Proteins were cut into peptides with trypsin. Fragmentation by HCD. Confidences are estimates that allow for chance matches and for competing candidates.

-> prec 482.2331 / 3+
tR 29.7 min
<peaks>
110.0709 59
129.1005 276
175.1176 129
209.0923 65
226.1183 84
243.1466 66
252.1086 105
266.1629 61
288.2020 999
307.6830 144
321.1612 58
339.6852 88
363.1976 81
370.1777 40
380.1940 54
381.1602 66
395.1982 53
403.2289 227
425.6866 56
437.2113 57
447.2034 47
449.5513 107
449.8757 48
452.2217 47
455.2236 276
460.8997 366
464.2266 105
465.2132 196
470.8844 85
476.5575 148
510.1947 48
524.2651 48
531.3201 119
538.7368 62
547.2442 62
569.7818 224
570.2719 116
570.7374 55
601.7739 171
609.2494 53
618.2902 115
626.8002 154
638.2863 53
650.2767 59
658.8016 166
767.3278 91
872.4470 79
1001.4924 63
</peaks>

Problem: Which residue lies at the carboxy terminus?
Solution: Arginine (R).

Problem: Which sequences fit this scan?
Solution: KNHEEEM(+15.99)KDLR
How sure: very high, 99%
Next best: none close

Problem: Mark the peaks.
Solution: 110.07: H immonium | 175.12: y1 | 226.12: b2-NH3 | 243.15: b2 | 252.11: internal NH | 266.16: y4++ | 288.20: y2 | 307.68: y5-CH4SO++ | 339.69: y5++ | 395.20: y6-H2O++ | 403.23: y3 | 460.90: precursor-CH4SO+++ | 476.56: precursor-NH3+++ | 510.19: internal NHEE | 531.32: y4 | 570.74: b9-NH3++ | 601.77: y9++ | 626.80: y10-CH4SO++ | 638.29: b5 | 650.28: y10-NH3++ | 658.80: y10++ | 767.33: b6 | 872.45: y7-CH4SO

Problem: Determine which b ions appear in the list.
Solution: b2, b5 and b6.

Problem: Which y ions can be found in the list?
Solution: y1, y2, y3, y4, y5, y9 and y10.